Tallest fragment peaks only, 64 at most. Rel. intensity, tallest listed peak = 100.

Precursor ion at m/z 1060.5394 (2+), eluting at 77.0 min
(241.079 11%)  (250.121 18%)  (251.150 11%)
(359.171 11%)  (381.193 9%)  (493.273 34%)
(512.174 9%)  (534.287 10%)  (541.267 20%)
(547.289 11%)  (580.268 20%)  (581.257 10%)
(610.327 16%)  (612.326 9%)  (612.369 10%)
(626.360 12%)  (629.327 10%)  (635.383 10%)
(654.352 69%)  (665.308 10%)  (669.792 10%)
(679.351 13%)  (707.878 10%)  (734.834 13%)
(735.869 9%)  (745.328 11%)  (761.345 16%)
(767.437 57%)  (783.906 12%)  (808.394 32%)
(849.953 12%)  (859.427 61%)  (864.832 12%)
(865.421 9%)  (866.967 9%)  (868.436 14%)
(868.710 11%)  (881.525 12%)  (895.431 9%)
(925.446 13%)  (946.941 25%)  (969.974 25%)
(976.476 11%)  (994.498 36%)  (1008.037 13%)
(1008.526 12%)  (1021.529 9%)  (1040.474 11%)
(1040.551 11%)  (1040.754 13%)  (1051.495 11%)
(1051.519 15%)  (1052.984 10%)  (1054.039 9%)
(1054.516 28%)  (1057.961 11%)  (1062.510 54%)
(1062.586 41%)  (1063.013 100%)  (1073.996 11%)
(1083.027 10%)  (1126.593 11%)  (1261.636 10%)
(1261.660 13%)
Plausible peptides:
- HLELEWSVGPIPVGDTWGK (0.90)
Chemical formula: C99H146N24O28
Calculated mass: 2119.0738 Da
Error: -4.5 ppm
Intensity explained: 20%
Bonds covered: 7 of 18
Protein's organism: Homo sapiens
Residues the ladder does not order: H1-L2, E3-L4, E5-W6, P10-I11, P12-K19
Assigned peaks:
(241.079 11%)[?]  (250.121 18%)[?]  (251.150 11%)[b2]
(359.171 11%)[?]  (381.193 9%)[?]  (493.273 34%)[b4]
(512.174 9%)[?]  (534.287 10%)[?]  (541.267 20%)[?]
(547.289 11%)[?]  (580.268 20%)[?]  (581.257 10%)[?]
(610.327 16%)[?]  (612.326 9%)[?]  (612.369 10%)[?]
(626.360 12%)[?]  (629.327 10%)[?]  (635.383 10%)[?]
(654.352 69%)[?]  (665.308 10%)[?]  (669.792 10%)[?]
(679.351 13%)[?]  (707.878 10%)[?]  (734.834 13%)[?]
(735.869 9%)[?]  (745.328 11%)[?]  (761.345 16%)[?]
(767.437 57%)[?]  (783.906 12%)[?]  (808.394 32%)[b6]
(849.953 12%)[?]  (859.427 61%)[y8]  (864.832 12%)[?]
(865.421 9%)[?]  (866.967 9%)[?]  (868.436 14%)[?]
(868.710 11%)[?]  (881.525 12%)[?]  (895.431 9%)[b7]
(925.446 13%)[?]  (946.941 25%)[?]  (969.974 25%)[?]
(976.476 11%)[b8-H2O]  (994.498 36%)[b8]  (1008.037 13%)[?]
(1008.526 12%)[?]  (1021.529 9%)[?]  (1040.474 11%)[?]
(1040.551 11%)[?]  (1040.754 13%)[?]  (1051.495 11%)[?]
(1051.519 15%)[b9]  (1052.984 10%)[?]  (1054.039 9%)[?]
(1054.516 28%)[?]  (1057.961 11%)[?]  (1062.510 54%)[?]
(1062.586 41%)[?]  (1063.013 100%)[?]  (1073.996 11%)[?]
(1083.027 10%)[?]  (1126.593 11%)[y11]  (1261.636 10%)[?]
(1261.660 13%)[b11]

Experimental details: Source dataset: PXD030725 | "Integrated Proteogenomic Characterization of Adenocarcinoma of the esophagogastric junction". This one is from Homo sapiens. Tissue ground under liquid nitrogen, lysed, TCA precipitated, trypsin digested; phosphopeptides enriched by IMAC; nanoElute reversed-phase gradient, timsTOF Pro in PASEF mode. Conditions of this sample: material: esophagogastric junction tissue. Protein digestion was performed with trypsin.